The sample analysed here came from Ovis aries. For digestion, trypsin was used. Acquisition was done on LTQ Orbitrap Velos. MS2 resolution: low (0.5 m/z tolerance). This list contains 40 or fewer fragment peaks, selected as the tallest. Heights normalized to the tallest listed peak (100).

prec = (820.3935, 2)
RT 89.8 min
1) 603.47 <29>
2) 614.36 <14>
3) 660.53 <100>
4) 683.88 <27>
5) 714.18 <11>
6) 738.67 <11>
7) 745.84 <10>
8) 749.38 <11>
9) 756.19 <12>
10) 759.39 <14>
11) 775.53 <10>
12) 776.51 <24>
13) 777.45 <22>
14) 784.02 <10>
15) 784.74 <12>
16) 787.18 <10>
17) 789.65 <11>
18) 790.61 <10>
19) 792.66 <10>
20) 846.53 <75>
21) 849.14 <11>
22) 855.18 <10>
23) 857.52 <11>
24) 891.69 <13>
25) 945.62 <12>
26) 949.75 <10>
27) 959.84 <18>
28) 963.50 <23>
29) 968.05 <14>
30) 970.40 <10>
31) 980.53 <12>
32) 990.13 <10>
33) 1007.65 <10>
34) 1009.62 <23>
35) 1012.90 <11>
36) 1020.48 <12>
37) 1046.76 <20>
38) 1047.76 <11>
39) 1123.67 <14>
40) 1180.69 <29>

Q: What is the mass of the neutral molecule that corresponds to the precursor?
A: Taking the proton mass 1.00728 off the m/z and then multiplying by 2 gives 1638.772 Da.

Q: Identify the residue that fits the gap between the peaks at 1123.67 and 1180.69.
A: Delta = 57.02; match: glycine (G) (residue mass 57.02).

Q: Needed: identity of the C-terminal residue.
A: It is arginine (R).

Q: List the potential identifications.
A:
* SWWGNYWGPFLAR - 99%

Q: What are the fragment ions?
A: 660.53 is y6, 846.53 is y7, 1180.69 is y10, 603.47 is y5, 1009.62 is y8, 963.50 is b7-NH3, 614.36 is b5-NH3, 1123.67 is y9, 1020.48 is b8-NH3, 980.53 is b7

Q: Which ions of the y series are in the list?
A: y5, y6, y7, y8, y9 and y10.